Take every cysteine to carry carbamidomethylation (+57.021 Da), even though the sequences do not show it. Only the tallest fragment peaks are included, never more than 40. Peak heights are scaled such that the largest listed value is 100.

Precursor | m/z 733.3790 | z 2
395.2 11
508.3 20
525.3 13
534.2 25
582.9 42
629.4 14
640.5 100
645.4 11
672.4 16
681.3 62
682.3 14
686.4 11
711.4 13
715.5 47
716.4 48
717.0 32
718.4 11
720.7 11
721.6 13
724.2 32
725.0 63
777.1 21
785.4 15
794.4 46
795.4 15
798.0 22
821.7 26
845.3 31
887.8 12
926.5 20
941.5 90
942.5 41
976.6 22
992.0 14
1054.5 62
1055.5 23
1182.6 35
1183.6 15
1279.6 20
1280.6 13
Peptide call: WPQLFIFSNADK
Estimated confidence: very strong, 99%
PTMs: none
Elemental formula: C71H100N16O18
Calculated mass: 1464.7402 Da
Mass error: +2.2 ppm
Backbone bonds with an ion: 7 of 11
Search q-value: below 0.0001
Neutral mass: 1464.743 Da
Residues the ladder does not order: S8-K12
Ions assigned: 640.5 is y11++, 941.5 is y8, 681.3 is y6, 1054.5 is y9, 794.4 is y7, 942.5 is y8 M+1, 1182.6 is y10, 724.2 is precursor-H2O++, 534.2 is y5, 1055.5 is y9 M+1, 1279.6 is y11, 508.3 is b4-NH3, 672.4 is b5, 795.4 is y7 M+1, 785.4 is b6, 1183.6 is y10 M+1, 682.3 is y6 M+1, 1280.6 is y11 M+1, 525.3 is b4, 395.2 is b3-NH3

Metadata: The sample is from Magallana gigas. Sample details: material: gill mitochondria; extract: phosphoprotein-enriched mitochondrial proteins. The digest was prepared with trypsin. Fragment masses are of low resolution, good to about 0.5 m/z.